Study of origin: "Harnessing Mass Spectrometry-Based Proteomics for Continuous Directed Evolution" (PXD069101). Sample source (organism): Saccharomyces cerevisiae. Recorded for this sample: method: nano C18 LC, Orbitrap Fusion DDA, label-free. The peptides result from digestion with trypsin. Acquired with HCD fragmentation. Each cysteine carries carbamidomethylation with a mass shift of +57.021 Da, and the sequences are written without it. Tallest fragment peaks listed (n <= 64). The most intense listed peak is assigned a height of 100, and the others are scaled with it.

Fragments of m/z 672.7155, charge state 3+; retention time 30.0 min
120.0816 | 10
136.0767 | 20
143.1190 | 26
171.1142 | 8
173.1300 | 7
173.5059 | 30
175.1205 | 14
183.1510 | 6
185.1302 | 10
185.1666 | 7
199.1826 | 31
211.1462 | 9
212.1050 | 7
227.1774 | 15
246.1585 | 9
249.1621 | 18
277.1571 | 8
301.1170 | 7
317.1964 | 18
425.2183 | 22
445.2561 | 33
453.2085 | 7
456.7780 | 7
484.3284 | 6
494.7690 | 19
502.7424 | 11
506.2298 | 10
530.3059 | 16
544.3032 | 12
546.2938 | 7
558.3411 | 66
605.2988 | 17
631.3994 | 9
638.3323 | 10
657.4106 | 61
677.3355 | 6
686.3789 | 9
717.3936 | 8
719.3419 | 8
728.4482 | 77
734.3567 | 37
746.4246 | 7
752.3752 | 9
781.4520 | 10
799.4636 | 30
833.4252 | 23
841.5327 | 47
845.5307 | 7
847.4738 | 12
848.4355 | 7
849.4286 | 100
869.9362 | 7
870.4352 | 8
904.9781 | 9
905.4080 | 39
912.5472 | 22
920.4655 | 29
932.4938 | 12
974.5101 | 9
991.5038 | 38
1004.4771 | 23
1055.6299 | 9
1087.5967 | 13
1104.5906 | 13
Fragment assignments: [(120.0816, "imm(F)"), (175.1205, "y1"), (199.1826, "a2"), (227.1774, "b2"), (425.2183, "y7^2"), (638.3323, "y5"), (752.3752, "y6"), (781.4520, "b8-H2O"), (799.4636, "b8"), (849.4286, "y7"), (912.5472, "b9"), (920.4655, "y8"), (991.5038, "y9"), (1104.5906, "y10")]
Call: IIGSSVLEILAAPNFQTSR
Confidence: 0.98
Chemical formula: C90H150N24O28 | Mass error: +9.7 ppm | Explained intensity: 29% | Backbone bonds with an ion: 9 of 18 | Taxon: Saccharomyces cerevisiae | Measured neutral mass: 2015.125 Da